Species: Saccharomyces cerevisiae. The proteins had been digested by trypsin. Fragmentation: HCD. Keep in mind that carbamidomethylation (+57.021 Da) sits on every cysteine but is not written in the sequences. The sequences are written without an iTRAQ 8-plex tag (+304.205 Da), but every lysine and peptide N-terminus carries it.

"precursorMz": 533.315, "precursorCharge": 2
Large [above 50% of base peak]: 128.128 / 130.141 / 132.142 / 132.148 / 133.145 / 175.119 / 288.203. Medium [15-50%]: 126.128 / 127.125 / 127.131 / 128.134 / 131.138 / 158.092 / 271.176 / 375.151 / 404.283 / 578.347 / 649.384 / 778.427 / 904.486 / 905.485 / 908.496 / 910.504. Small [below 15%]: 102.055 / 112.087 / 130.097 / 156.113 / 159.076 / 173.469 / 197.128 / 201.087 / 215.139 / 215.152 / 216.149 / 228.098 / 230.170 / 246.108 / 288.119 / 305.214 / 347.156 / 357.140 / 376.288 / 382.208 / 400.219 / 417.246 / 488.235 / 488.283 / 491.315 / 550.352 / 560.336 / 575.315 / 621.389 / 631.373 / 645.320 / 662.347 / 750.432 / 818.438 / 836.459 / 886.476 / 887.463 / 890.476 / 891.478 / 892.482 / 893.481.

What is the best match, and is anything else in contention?
VSSAEIR - near certain, 99%

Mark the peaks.
102.055 imm(E), 112.087 imm(R-17), 158.092 y1-17, 175.119 y1, 228.098 int SSA-18, 246.108 int SSA, 271.176 y2-17, 288.119 int SAE, 288.203 y2, 305.214 cleaved tag, 375.151 int SSAE, 376.288 a1, 400.219 y3-17, 404.283 b1, 417.246 y3, 488.283 y4, 491.315 b2, 550.352 a3, 560.336 b3-18, 575.315 y5, 578.347 b3, 621.389 a4, 631.373 b4-18, 645.320 y6-17, 649.384 b4, 662.347 y6, 750.432 a5, 778.427 b5

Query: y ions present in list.
y1, y2, y3, y4, y5 and y6.

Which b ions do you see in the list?
b1, b2, b3, b4 and b5.